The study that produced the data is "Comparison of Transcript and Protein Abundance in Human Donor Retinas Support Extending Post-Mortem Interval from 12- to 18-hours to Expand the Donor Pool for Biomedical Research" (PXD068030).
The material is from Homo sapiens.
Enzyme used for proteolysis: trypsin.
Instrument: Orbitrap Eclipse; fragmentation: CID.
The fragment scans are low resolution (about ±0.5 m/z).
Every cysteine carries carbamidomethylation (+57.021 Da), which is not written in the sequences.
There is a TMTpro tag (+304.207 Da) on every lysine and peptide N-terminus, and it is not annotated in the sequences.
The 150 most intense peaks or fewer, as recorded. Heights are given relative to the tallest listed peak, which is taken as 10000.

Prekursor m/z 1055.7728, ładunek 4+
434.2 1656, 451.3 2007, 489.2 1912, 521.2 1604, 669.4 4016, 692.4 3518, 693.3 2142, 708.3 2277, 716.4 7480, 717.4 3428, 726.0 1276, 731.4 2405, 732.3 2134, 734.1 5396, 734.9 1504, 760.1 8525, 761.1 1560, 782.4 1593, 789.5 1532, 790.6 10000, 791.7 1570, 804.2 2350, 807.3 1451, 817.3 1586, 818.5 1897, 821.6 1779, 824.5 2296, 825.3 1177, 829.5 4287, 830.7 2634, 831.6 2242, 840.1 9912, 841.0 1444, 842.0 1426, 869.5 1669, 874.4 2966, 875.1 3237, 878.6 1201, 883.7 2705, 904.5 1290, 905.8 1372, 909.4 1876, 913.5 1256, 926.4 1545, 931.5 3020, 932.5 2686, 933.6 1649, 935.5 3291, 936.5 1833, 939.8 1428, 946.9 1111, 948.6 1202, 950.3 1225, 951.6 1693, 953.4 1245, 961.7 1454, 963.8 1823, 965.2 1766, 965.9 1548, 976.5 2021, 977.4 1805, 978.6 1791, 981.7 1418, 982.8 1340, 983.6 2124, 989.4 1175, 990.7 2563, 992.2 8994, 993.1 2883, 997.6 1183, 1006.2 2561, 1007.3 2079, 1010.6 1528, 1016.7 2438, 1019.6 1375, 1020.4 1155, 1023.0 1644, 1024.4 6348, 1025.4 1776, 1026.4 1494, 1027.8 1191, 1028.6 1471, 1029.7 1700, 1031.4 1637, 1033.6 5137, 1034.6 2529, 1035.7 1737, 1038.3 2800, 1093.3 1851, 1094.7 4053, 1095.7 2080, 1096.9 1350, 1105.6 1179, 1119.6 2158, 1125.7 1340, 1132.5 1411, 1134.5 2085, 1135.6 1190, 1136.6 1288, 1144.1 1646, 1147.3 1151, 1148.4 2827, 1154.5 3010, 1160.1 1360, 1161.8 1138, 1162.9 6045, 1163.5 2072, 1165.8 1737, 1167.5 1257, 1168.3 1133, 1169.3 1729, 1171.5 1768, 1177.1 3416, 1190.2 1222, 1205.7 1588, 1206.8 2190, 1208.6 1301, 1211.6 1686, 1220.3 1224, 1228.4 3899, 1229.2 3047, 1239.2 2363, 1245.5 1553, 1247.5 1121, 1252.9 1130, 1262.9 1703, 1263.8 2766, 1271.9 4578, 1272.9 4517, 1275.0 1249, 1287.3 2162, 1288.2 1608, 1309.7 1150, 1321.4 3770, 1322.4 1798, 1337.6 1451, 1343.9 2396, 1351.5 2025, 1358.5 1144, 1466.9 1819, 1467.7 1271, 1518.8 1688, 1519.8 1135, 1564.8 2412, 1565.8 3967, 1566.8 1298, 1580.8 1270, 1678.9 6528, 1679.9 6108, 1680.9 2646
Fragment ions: 992.2 [y18++]; 760.1 [y14++]; 716.4 [y6+]; 1678.9 [b12+]; 1679.9 [b12+ isotope]; 1162.9 [y21++]; 1033.6 [y9+]; 1271.9 [y23++]; 829.5 [y7+]; 1094.7 [b7+]; 1228.4 [y22++]; 1321.4 [y24++]; 717.4 [y6+ isotope]; 931.5 [b6+]; 830.7 [y7+ isotope]; 1034.6 [y9+ isotope]; 731.4 [b4+]; 1287.3 [b20++]; 1119.6 [b17++]; 1095.7 [b7+ isotope]; 976.5 [y8+]; 489.2 [y4+]; 818.5 [b5+]; 1518.8 [y14+]; 434.2 [b1+]; 521.2 [b2+]; 1205.7 [y11+ or b19++]; 1208.6 [b8+]; 913.5 [b6-H2O+]; 1105.6 [y20++]; 1519.8 [y14+ isotope]
Call: ESPLSLYNEELVSMNVQGDYEPTDATGFININSLR (confidence 0.99)
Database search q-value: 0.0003 | Protein match: Argininosuccinate synthase (ASS1, P00966) | Location: 364-398 | Protein's organism: Homo sapiens | Observed mass: 4219.062 Da